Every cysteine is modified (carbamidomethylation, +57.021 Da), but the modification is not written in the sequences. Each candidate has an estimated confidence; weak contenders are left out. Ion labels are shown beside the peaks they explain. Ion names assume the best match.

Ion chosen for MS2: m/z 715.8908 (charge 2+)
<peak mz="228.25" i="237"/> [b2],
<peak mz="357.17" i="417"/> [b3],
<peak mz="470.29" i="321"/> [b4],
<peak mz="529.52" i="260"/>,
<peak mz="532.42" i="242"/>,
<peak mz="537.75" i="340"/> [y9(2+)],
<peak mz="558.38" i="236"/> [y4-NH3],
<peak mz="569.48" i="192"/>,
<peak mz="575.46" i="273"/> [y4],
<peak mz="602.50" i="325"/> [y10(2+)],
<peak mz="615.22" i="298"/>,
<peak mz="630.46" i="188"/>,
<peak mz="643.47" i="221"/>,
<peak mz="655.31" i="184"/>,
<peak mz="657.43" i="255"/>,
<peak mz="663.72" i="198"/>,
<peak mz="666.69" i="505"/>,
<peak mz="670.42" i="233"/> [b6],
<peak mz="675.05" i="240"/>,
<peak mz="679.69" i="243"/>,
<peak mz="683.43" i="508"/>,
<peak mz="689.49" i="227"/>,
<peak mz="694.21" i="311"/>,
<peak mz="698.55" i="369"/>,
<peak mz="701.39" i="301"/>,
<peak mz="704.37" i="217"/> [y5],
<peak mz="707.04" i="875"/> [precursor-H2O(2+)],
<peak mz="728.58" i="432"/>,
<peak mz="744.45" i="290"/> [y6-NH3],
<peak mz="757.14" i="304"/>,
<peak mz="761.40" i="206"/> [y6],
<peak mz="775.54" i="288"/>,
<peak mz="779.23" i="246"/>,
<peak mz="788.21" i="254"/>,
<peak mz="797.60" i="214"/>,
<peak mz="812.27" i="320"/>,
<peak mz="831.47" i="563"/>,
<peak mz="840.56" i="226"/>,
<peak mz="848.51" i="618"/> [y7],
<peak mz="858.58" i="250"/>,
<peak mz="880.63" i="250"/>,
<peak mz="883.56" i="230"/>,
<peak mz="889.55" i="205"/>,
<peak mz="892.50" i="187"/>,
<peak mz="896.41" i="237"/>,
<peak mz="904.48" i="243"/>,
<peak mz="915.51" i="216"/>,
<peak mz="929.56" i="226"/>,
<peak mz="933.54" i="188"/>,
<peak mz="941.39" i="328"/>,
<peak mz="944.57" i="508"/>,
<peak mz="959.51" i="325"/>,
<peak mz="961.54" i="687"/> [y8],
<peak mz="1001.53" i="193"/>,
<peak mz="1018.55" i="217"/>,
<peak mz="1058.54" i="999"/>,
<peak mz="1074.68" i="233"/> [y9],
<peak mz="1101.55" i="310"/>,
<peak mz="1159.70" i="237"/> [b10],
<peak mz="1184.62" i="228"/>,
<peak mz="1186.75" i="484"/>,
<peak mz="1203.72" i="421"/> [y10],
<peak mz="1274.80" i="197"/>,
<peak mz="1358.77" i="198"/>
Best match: INEILSGEFRPR (99%)
Formula: C63H103N19O19
Mass error: -0.5 ppm
Explained intensity: 31%
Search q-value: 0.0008

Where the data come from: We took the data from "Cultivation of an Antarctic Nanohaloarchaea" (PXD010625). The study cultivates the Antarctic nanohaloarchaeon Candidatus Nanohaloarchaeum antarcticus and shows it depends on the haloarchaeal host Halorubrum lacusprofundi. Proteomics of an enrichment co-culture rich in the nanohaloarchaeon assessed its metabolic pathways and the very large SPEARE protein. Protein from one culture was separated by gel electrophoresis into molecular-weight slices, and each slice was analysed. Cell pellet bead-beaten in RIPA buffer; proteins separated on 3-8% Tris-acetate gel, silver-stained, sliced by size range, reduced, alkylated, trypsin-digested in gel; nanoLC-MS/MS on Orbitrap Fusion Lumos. The proteins were cleaved with trypsin. The instrument was Orbitrap Fusion Lumos. The fragment scans are low resolution (about ±0.5 m/z).